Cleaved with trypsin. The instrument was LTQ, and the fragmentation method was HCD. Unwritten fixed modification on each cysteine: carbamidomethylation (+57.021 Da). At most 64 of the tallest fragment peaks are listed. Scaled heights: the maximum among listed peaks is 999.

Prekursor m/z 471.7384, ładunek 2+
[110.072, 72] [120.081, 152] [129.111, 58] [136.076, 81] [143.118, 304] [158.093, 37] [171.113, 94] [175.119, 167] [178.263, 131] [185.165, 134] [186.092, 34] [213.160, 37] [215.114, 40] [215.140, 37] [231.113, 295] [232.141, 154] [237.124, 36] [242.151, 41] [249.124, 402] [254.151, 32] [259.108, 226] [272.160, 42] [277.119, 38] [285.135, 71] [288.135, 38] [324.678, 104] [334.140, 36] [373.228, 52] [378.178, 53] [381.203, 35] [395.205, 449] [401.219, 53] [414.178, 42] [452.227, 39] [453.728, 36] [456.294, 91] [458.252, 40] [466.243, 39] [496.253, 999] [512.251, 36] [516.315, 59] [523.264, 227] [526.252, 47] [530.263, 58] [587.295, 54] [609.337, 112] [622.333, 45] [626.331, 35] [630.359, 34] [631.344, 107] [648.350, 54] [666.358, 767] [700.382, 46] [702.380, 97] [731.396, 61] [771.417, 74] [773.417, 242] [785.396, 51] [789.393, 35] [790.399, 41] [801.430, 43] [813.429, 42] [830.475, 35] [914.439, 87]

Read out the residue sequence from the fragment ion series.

The precursor's neutral mass is 941.462 Da, given m/z 471.7384 and charge 2+.

The y ladder begins at 19.018 (water plus a proton) and is read from the C-terminus:
y1 175.119: +156.101 = R
y2 232.141: +57.022 = G
y3 395.205: +163.064 = Y
y4 496.253: +101.048 = T
y5 609.337: +113.084 = L/I
y6 666.358: +57.021 = G
y7 813.429: +147.071 = F
Delta (MH+ - last y): 129.04 = E

Take a proton (1.007) as the start and read the b series from the N-terminus:
b2 277.119: +276.112 = possibly E + F
b3 334.140: +57.021 = G

EFGLTYGR, calculated mass 941.461 Da, is the peptide that was matched. Note that the steps do not separate L from I.

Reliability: 0.99
Ions assigned:
120.081  F immonium
136.076  Y immonium
143.118  int. GL-CO
158.093  y1-NH3
171.113  int. GL
175.119  y1
215.114  y2-NH3
215.140  int. LT
232.141  y2
249.124  a2
254.151  int. GLT-H2O
259.108  b2-H2O
272.160  int. GLT
277.119  b2
324.678  y6-H2O^2
334.140  b3
378.178  y3-NH3
395.205  y3
496.253  y4
530.263  b5-H2O
609.337  y5
648.350  y6-H2O
666.358  y6
813.429  y7